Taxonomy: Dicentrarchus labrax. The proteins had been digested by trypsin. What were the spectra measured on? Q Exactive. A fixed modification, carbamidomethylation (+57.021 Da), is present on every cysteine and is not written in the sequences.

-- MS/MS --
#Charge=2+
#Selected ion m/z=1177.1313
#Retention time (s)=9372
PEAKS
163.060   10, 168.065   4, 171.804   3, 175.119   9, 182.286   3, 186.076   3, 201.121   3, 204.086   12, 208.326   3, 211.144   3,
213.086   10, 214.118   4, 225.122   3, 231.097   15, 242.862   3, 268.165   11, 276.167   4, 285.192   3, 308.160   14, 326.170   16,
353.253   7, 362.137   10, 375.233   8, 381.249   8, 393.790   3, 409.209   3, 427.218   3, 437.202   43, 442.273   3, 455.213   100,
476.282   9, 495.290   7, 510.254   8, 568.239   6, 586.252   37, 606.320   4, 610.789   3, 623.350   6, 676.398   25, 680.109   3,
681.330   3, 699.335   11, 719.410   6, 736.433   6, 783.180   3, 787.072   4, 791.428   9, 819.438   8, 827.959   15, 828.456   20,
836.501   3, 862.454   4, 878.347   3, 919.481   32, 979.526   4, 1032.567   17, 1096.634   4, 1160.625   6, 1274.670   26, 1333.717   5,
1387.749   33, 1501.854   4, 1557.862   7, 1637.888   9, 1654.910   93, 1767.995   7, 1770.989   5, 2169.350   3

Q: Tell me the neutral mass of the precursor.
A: 2352.248 Da [(m/z − 1.00728) × 2].

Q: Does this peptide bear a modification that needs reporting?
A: Yes, report cyclisation to pyroglutamate on the N-terminus.

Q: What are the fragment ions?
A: 175.119 -> y(1), 375.233 -> y(3), 476.282 -> y(4), 676.398 -> y(6), 791.428 -> y(7), 862.454 -> y(8), 919.481 -> y(9), 1032.567 -> y(10), 1160.625 -> y(11), 1274.670 -> y(12), 1387.749 -> y(13), 1557.862 -> y(15), 1654.910 -> y(16), 827.959 -> y(16)++, 1767.995 -> y(17), 225.122 -> b(2), 326.170 -> b(3), 455.213 -> b(4), 586.252 -> b(5), 699.335 -> b(6), 1637.888 -> y(16)-NH3, 819.438 -> y(16)-NH3++, 308.160 -> b(3)-H2O, 437.202 -> b(4)-H2O, 568.239 -> b(5)-H2O, 681.330 -> b(6)-H2O, 427.218 -> a(4), 201.121 -> internal SL, 211.144 -> internal LP, 213.086 -> internal TE-H2O, 231.097 -> internal TE, 268.165 -> internal LPG, 362.137 -> internal TEM, 381.249 -> internal LPGI, 495.290 -> internal PGILN, 623.350 -> internal PGILNQ, 828.456 -> y(16)++ isotope

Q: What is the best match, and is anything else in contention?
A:
  (-17.03)-QLTEMLPGILNQLGADSLTSLR (very strong)

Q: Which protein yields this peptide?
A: Transcription factor BTF3 (BTF3, A0A8C4H8H6), residues 98 to 119; the same sequence is also encoded elsewhere (other genes: 1).

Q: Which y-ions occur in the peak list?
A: y1, y3, y4, y6, y7, y8, y9, y10, y11, y12, y13, y15, y16 and y17.